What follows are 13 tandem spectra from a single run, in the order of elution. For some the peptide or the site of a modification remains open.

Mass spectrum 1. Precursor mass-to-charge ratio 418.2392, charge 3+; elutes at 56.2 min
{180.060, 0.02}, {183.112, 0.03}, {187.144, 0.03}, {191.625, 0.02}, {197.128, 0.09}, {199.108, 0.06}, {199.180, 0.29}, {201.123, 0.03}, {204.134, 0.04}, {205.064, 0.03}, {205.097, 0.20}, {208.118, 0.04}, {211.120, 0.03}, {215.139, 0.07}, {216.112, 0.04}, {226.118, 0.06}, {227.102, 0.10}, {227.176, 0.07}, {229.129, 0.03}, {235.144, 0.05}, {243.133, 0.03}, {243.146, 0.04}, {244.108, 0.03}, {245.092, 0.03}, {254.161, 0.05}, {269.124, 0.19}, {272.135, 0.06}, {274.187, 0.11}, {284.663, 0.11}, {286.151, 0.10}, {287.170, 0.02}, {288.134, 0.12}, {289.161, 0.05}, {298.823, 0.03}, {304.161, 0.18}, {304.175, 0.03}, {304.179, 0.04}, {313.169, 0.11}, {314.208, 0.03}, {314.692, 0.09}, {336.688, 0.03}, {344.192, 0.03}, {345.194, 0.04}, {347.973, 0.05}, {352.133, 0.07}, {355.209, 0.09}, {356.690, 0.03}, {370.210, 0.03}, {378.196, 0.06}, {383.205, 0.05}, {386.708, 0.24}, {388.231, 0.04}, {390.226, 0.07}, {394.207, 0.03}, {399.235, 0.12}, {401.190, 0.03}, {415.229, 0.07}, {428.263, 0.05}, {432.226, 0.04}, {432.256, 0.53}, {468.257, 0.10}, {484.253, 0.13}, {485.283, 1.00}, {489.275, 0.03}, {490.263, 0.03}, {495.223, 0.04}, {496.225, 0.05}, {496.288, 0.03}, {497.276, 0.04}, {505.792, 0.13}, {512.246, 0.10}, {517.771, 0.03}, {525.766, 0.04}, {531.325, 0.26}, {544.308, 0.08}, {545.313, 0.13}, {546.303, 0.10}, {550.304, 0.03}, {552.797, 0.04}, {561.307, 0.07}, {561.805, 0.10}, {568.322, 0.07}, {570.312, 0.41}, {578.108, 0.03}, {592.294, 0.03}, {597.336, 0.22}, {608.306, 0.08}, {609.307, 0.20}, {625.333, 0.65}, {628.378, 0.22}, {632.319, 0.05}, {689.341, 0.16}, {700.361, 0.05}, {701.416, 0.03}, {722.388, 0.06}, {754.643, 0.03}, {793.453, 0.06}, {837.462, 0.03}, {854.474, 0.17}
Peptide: IERPEPVKER - 99%
Modified residues: none; Calculated mass: 1251.6935 Da; Error: +1.8 ppm; Observed mass: 1251.696 Da
Identified fragments: y2 = 304.161, y3 = 432.256, y4 = 531.325, y5 = 628.378, y5^2 = 314.692, y7 = 854.474, y8^2 = 505.792, y9^2 = 570.312, b2 = 243.133, b3 = 399.235, b4 = 496.288, b5 = 625.333, b5^2 = 313.169, b6 = 722.388, y2-H2O = 286.151, y3-NH3 = 415.229, y3-NH3^2 = 208.118, y6-H2O^2 = 370.210, y8-NH3^2 = 497.276, y9-H2O^2 = 561.307, b5-NH3 = 608.306, a2 = 215.139, a5 = 597.336, int(ERP) = 383.205, int(ERPE) = 512.246

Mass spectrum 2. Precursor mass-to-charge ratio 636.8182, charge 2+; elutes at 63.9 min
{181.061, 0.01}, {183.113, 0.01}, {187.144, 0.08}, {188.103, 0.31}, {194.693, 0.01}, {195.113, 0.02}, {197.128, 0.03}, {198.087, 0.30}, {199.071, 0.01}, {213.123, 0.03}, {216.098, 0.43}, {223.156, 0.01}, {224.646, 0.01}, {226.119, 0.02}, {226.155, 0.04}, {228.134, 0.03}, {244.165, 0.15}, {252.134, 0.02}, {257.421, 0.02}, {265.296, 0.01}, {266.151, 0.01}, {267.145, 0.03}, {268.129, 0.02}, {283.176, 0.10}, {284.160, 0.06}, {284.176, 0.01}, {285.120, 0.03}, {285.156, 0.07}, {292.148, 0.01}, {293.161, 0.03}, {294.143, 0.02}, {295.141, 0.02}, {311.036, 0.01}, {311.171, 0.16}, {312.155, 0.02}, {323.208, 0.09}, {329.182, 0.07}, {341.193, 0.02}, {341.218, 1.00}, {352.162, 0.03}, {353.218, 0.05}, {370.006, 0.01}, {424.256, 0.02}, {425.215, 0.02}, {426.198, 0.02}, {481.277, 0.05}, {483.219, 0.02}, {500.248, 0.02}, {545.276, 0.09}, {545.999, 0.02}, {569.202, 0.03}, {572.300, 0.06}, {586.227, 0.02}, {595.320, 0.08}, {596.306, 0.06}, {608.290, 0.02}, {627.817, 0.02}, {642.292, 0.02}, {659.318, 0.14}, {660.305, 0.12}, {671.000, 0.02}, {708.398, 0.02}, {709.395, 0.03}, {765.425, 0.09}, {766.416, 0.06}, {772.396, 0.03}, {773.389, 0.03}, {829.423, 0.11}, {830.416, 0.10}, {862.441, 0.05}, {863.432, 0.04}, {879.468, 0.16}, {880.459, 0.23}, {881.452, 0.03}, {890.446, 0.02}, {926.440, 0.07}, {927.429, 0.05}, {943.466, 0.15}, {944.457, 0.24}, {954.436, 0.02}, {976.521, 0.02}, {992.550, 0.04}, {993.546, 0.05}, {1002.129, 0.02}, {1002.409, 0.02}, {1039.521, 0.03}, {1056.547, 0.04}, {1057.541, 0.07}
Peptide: NTINGLN[+0.9840]GM[+15.9949]PPK - 99%
Modified residues: deamidation on N7 and oxidation on M9; Calculated mass: 1271.6180 Da; Error: +3.0 ppm; Observed mass: 1271.622 Da
Identified fragments: y2 = 244.165, y3 = 341.218, y5 = 545.276, y6 = 660.305, y7 = 773.389, y8 = 830.416, y9 = 944.457, y10 = 1057.541, b2 = 216.098, b3 = 329.182, b5 = 500.248, y2-H2O = 226.155, y3-H2O = 323.208, y4-CH4SO = 424.256, y5-CH4SO = 481.277, y7-CH4SO = 709.395, y8-CH4SO = 766.416, y9-CH4SO = 880.459, y9-NH3 = 927.429, y10-CH4SO = 993.546, b2-H2O = 198.087, b2-NH3 = 199.071, b3-H2O = 311.171, b3-NH3 = 312.155, b4-H2O = 425.215, b4-NH3 = 426.198, b5-NH3 = 483.219, b6-H2O = 595.320, b6-NH3 = 596.306, a2 = 188.103, parent-H2O^2 = 627.817, int(PP) = 195.113, int(IN) = 228.134, int(ING) = 285.156

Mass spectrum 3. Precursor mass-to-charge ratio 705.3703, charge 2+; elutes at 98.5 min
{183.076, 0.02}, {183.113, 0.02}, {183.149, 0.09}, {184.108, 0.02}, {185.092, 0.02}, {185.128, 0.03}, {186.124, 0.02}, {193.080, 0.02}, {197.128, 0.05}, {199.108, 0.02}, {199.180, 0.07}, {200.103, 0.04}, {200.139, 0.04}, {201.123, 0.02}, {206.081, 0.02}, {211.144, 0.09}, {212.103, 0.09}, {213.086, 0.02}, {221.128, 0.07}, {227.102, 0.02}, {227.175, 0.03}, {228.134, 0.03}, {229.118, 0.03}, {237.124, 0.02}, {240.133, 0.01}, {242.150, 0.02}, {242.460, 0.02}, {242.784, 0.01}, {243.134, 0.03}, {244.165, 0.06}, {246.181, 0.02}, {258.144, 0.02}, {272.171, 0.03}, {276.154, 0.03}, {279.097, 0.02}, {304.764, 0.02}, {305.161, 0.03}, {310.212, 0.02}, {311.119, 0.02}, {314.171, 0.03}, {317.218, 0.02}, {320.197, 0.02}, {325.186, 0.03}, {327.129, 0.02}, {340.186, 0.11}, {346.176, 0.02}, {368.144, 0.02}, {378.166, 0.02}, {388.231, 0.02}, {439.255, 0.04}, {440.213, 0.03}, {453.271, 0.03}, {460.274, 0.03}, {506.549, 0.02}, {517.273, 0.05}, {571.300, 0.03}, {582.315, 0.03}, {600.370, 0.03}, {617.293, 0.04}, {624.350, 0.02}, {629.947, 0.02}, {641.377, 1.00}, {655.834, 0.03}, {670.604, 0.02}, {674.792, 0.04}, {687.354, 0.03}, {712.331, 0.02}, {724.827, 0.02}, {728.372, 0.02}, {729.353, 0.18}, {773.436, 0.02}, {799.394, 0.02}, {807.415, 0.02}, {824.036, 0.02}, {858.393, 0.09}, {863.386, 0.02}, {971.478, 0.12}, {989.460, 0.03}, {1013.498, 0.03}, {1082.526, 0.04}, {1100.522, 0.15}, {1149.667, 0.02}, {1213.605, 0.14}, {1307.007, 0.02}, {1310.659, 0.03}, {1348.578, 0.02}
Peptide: VPLEIEPN[+0.9840]EVNR - 98%
Modified residues: deamidation on N8; Calculated mass: 1408.7198 Da; Error: +4.4 ppm; Observed mass: 1408.726 Da
Identified fragments: y3 = 388.231, y4 = 517.273, y6 = 729.353, y7 = 858.393, y8 = 971.478, y9 = 1100.522, y10 = 1213.605, y11 = 1310.659, y11^2 = 655.834, b2 = 197.128, b3 = 310.212, b4 = 439.255, y6-NH3 = 712.331, int(PLE) = 340.186, int(PLEI) = 453.271, int(PLEIE) = 582.315

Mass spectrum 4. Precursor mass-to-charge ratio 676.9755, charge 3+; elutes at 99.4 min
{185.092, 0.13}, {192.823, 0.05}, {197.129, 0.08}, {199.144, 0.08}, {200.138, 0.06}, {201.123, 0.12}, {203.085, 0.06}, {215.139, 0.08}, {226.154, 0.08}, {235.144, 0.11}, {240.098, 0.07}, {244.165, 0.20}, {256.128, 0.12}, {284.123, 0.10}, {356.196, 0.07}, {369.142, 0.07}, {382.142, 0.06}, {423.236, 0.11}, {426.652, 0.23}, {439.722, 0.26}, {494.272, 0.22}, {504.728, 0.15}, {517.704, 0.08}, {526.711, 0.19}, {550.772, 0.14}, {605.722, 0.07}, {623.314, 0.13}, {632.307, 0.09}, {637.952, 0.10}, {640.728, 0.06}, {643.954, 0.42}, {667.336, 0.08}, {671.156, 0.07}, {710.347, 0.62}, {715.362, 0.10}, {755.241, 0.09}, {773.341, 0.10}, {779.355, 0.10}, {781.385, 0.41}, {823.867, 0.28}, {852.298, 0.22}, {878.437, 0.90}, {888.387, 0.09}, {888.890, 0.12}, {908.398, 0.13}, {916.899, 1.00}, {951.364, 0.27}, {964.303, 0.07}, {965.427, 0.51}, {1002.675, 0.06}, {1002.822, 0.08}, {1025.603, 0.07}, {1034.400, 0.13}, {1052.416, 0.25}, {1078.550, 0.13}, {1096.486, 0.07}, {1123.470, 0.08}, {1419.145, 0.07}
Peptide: VPGETNTDDLSPASEAFTR with a sodium ion in place of a proton (+21.982 Da); the site is not settled - 90%
Observed mass: 2027.905 Da
Identified fragments: y3 = 423.236, y4 = 494.272, y5 = 623.314, y6 = 710.347, y7 = 781.385, y8 = 878.437, y8^2 = 439.722, y10 = 1078.550, y14^2 = 773.341, y15^2 = 823.867, y16^2 = 888.387, y17^2 = 916.899, y18^2 = 965.427, y18^3 = 643.954, b2 = 197.129, b9 = 951.364, a3 = 226.154, int(SP) = 185.092, int(LS) = 201.123, int(SPA) = 256.128, int(PGE) = 284.123, y16^2 isotope = 888.890

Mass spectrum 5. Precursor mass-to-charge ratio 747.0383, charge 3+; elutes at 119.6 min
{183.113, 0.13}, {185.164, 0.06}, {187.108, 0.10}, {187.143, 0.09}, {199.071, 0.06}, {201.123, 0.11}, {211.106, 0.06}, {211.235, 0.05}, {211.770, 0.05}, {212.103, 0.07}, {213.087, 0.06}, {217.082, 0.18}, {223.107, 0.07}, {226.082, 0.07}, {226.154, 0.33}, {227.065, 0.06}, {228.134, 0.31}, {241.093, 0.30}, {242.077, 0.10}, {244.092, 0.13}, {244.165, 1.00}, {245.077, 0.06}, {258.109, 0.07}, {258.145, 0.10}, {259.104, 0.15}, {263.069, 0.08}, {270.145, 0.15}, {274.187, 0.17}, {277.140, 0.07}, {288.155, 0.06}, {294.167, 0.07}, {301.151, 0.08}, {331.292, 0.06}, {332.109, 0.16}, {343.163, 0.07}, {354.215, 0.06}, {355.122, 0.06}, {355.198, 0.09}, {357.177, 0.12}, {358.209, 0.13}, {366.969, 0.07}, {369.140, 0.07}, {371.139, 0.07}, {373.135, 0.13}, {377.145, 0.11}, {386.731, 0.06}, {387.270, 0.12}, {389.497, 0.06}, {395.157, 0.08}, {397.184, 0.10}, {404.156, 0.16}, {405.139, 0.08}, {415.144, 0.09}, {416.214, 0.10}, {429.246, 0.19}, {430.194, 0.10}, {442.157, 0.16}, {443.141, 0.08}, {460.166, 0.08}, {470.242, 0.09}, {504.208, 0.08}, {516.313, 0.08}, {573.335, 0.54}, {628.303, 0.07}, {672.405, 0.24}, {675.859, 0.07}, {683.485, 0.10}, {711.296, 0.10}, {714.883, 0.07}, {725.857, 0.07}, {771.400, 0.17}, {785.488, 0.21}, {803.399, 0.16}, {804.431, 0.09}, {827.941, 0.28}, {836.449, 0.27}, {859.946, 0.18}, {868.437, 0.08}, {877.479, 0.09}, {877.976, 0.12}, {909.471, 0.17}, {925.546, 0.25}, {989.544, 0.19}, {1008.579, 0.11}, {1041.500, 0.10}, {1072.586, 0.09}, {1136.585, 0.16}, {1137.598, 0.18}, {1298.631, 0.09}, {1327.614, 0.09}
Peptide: NGSYVLHRPLFM[+15.9949]YTN[+0.9840]GQPK - 85%
Modified residues: oxidation on M12 and deamidation on N15; Calculated mass: 2238.0892 Da; Error: +1.7 ppm; Observed mass: 2238.093 Da
Identified fragments: y2 = 244.165, y4 = 429.246, y13^2 = 803.399, y14^2 = 859.946, y15^2 = 909.471, b3 = 259.104, y2-H2O = 226.154, y3-H2O = 354.215, y3-NH3 = 355.198, y12-H2O^2 = 725.857, y13-CH4SO^2 = 771.400, y14-CH4SO^2 = 827.941, y15-CH4SO^2 = 877.479, b3-H2O = 241.093, b3-NH3 = 242.077, b4-H2O = 404.156, b4-NH3 = 405.139, b5-NH3 = 504.208, y15-CH4SO^2 isotope = 877.976

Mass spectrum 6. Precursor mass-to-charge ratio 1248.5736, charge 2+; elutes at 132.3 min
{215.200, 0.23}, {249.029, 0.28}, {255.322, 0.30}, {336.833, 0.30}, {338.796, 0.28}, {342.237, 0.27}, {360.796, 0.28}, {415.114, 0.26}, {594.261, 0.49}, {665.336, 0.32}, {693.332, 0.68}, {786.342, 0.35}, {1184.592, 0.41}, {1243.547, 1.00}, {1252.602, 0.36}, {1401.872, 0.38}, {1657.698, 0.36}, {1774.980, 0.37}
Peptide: GGLGDGHVM[+15.9949]IALDPASSEFYDAEK with an M+1 precursor - 60%
Observed mass: 2495.133 Da (M+1 peak)
Identified fragments: y11 = 1243.547, b7 = 594.261, b8 = 693.332, b13 = 1252.602, a8 = 665.336

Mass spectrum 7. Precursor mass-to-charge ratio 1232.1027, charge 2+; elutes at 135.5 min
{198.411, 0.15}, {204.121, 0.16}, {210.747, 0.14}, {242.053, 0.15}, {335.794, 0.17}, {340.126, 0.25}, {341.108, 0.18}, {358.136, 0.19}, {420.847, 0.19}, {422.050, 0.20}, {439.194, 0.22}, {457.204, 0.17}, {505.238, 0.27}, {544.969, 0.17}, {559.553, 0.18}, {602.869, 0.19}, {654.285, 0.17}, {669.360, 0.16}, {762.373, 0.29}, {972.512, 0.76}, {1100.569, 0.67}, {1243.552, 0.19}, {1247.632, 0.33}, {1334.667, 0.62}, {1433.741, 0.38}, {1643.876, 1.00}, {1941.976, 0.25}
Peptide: QNDVSQM[+15.9949]PIVSFGAPIGSISENR with an M+1 precursor - 90%
Modified residues: oxidation on M7; Calculated mass: 2461.1907 Da; Observed mass: 2462.191 Da (M+1 peak)
Identified fragments: y4 = 505.238, y7 = 762.373, y9 = 972.512, y11 = 1100.569, y12 = 1247.632, y13 = 1334.667, y14 = 1433.741, y16 = 1643.876, b3 = 358.136, b4 = 457.204, b3-H2O = 340.126, b3-NH3 = 341.108, b4-H2O = 439.194, b6-H2O = 654.285

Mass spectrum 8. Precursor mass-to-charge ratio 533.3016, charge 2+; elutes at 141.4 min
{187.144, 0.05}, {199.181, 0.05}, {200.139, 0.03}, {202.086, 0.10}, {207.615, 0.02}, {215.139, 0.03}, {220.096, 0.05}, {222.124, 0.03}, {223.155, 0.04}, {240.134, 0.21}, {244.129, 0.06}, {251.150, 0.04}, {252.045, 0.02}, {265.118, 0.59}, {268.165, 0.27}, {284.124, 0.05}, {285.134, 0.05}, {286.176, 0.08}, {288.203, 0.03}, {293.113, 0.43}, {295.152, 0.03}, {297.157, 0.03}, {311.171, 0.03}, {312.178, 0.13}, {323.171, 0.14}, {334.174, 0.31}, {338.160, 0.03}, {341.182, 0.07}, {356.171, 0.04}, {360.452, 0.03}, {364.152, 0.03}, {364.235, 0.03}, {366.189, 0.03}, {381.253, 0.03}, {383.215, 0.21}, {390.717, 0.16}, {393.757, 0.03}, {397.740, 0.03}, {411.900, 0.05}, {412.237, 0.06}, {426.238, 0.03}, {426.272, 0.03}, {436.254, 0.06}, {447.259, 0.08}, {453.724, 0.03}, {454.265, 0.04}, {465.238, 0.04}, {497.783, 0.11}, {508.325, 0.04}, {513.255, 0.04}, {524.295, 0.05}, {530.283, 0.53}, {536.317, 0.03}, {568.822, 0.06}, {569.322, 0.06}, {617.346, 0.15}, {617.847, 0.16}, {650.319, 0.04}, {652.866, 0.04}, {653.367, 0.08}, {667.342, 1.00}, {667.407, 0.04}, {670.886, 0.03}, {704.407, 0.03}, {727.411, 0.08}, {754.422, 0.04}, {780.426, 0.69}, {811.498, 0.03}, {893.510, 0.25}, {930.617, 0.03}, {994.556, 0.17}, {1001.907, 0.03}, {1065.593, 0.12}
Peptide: ATILHFAHR - 99%
Modified residues: none; Calculated mass: 1064.5879 Da; Error: +0.7 ppm; Observed mass: 1064.589 Da
Identified fragments: y2 = 312.178, y3 = 383.215, y4 = 530.283, y5 = 667.342, y5^2 = 334.174, y6 = 780.426, y6^2 = 390.717, y7 = 893.510, y7^2 = 447.259, y8 = 994.556, y8^2 = 497.783, b3 = 286.176, b5 = 536.317, b7 = 754.422, y2-NH3 = 295.152, y3-NH3 = 366.189, y4-NH3 = 513.255, y5-NH3 = 650.319, b3-H2O = 268.165, b4-H2O = 381.253, a5 = 508.325, parent-H2O^2 = 524.295, parent = 1065.593, int(TI-CO) = 187.144, int(TI) = 215.139, int(LH-CO) = 223.155, int(LH) = 251.150, int(HF) = 285.134, int(HFA) = 356.171, int(ILH) = 364.235

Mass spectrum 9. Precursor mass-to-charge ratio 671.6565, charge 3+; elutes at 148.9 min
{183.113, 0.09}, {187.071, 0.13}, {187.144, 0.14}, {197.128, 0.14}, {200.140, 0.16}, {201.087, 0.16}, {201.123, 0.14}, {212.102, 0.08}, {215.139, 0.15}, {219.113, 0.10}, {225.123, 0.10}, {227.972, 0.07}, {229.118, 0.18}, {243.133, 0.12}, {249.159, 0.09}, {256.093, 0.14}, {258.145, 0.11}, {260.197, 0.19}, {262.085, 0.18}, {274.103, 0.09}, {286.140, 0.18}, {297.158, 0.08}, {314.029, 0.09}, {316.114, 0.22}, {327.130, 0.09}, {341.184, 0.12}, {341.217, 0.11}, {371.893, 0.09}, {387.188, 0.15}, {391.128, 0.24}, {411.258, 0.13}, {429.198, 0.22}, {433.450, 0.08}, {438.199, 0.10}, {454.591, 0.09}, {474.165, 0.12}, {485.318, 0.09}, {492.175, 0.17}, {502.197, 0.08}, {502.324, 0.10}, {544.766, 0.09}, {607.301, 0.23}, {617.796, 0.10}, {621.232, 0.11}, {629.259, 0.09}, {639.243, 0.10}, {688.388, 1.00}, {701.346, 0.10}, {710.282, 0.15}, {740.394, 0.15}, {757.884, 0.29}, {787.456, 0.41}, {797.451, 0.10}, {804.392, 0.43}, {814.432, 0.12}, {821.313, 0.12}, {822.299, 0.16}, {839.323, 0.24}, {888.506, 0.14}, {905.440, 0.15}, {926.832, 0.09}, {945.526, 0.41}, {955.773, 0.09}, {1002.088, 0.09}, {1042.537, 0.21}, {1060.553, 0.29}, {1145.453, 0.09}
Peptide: M[+15.9949]NETFAELDGTVGEELLK with an M+1 precursor - 99%
Modified residues: oxidation on M1; Calculated mass: 2010.9456 Da; Observed mass: 2011.948 Da (M+1 peak)
Identified fragments: y2 = 260.197, y3^2 = 187.144, y4 = 502.324, y6 = 688.388, y7 = 787.456, y8 = 888.506, y9 = 945.526, y10 = 1060.553, b2 = 262.085, b3 = 391.128, b4 = 492.175, b5 = 639.243, b6 = 710.282, b7 = 839.323, y10-H2O = 1042.537, b3-CH4SO = 327.130, b4-H2O = 474.165, b5-H2O = 621.232, b7-H2O = 821.313, b7-NH3 = 822.299, int(TV-H2O) = 183.113, int(GE) = 187.071, int(AE) = 201.087, int(TV) = 201.123, int(EL-CO) = 215.139, int(FA) = 219.113, int(EL-H2O) = 225.123, int(LD) = 229.118, int(EL) = 243.133, int(DGT-H2O) = 256.093, int(GTV) = 258.145, int(DGT) = 274.103, int(LDG) = 286.140, int(GEE) = 316.114, int(LDGT) = 387.188, int(AELD) = 429.198

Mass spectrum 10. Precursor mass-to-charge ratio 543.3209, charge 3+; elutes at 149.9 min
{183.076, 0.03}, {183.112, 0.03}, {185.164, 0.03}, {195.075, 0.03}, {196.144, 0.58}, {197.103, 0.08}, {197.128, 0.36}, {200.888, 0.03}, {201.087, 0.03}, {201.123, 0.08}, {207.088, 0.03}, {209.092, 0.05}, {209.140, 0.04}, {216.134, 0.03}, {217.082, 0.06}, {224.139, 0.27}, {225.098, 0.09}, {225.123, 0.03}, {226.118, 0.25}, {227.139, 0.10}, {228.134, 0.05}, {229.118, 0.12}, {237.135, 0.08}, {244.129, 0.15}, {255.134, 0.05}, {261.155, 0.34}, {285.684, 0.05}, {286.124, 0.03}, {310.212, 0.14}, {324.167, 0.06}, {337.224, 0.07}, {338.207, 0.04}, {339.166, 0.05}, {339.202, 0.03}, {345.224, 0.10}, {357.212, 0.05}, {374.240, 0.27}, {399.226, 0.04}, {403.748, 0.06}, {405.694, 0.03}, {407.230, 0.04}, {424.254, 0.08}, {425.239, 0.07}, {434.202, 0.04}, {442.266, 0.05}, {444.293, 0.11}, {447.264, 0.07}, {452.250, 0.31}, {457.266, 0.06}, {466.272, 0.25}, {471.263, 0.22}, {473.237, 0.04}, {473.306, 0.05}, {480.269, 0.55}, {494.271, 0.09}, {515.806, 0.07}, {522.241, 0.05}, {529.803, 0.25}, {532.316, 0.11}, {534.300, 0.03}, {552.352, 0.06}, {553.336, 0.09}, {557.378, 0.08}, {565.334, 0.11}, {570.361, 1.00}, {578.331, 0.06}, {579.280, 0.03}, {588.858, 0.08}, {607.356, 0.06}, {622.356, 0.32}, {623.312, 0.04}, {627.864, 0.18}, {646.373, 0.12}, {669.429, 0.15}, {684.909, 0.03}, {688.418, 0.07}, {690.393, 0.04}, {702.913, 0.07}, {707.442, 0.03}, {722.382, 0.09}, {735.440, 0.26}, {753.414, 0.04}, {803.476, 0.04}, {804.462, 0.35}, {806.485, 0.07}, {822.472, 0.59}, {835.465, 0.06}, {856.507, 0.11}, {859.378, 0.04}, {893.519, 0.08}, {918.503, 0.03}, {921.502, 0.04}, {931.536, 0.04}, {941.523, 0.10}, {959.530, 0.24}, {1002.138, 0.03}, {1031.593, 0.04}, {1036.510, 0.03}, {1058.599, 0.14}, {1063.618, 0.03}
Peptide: unknown
Observed mass: 1626.941 Da

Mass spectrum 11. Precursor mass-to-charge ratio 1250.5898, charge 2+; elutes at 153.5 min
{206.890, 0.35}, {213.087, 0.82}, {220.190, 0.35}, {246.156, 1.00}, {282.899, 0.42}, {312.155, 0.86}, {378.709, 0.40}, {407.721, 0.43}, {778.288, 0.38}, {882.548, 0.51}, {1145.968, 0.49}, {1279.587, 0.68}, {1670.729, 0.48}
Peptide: EFPDVKLEDFGNGVYALDEDAR with an M+1 precursor - 60%
Observed mass: 2499.165 Da (M+1 peak)
Identified fragments: y2 = 246.156, y12 = 1279.587, y15 = 1670.729, int(PDV) = 312.155

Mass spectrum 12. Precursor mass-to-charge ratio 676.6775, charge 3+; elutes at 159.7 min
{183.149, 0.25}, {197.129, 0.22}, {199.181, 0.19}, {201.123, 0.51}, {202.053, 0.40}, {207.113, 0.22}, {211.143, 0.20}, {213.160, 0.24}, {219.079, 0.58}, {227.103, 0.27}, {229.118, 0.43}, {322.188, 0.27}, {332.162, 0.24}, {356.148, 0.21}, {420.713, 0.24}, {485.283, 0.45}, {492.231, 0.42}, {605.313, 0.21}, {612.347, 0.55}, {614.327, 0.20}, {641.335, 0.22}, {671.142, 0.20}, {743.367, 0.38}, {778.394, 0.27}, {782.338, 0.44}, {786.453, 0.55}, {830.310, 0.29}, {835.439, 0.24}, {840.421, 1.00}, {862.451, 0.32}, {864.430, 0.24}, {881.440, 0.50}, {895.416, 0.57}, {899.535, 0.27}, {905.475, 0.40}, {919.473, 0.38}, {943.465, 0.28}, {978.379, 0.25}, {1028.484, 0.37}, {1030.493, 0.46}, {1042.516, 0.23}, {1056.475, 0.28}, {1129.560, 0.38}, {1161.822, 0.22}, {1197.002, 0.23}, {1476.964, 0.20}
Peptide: AM[+15.9949]LEDIAILTGGTVISEEK with a sodium ion in place of a proton (+21.982 Da) (unlocalised) - 40%
Observed mass: 2027.011 Da
Identified fragments: y4 = 492.231, y5 = 605.313, y8 = 862.451, y9 = 919.473, y17^2 = 905.475, b2 = 219.079, b3 = 332.162, b7 = 782.338, b8 = 895.416, y16-NH3^2 = 840.421

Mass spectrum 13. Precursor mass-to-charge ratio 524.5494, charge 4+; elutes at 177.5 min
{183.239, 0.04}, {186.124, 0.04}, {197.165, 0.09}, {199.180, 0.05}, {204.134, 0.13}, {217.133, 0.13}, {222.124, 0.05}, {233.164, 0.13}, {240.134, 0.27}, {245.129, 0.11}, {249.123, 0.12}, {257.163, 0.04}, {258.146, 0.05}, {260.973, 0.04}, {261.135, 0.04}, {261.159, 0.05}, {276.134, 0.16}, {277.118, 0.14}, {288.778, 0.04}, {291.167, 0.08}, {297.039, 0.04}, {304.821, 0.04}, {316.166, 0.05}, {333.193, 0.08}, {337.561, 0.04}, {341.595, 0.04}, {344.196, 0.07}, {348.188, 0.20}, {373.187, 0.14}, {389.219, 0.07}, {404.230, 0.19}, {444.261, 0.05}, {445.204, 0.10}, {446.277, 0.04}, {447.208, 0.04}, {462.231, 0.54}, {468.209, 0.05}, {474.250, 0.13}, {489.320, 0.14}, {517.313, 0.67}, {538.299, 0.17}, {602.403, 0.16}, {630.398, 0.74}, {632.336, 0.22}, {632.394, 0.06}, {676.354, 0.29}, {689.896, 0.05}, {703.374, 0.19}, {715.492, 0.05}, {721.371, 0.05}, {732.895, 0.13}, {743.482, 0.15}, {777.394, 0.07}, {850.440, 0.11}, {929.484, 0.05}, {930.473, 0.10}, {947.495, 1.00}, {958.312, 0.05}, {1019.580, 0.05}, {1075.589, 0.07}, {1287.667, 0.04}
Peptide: KGFALLLFEKPFAGINGSGK with an M+1 precursor - 99%
Modified residues: none; Calculated mass: 2093.1673 Da; Observed mass: 2094.168 Da (M+1 peak)
Identified fragments: y2 = 204.134, y3 = 291.167, y4 = 348.188, y5 = 462.231, y7 = 632.336, y8 = 703.374, y9 = 850.440, y10 = 947.495, y10^2 = 474.250, y11 = 1075.589, y11^2 = 538.299, y13^2 = 676.354, y14^2 = 732.895, b2 = 186.124, b3 = 333.193, b4 = 404.230, b5 = 517.313, b6 = 630.398, b7 = 743.482, y5-NH3 = 445.204, y10-H2O = 929.484, y10-NH3 = 930.473, b3-NH3 = 316.166, a5 = 489.320, a6 = 602.403, int(PF-CO) = 217.133, int(LF-CO) = 233.164, int(EK-H2O) = 240.134, int(PF) = 245.129, int(FE-CO) = 249.123, int(EK) = 258.146, int(LF) = 261.159, int(GFA) = 276.134, int(FE) = 277.118, int(PFAG) = 373.187, int(GFAL) = 389.219, int(KPFA) = 444.261

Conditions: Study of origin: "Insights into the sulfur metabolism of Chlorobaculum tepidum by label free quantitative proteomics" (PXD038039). Source organism: Chlorobaculum tepidum TLS. Recorded for this sample: material: whole cell lysate; time: 40 hours post incubation. Digest: trypsin. Fragmentation technique: HCD.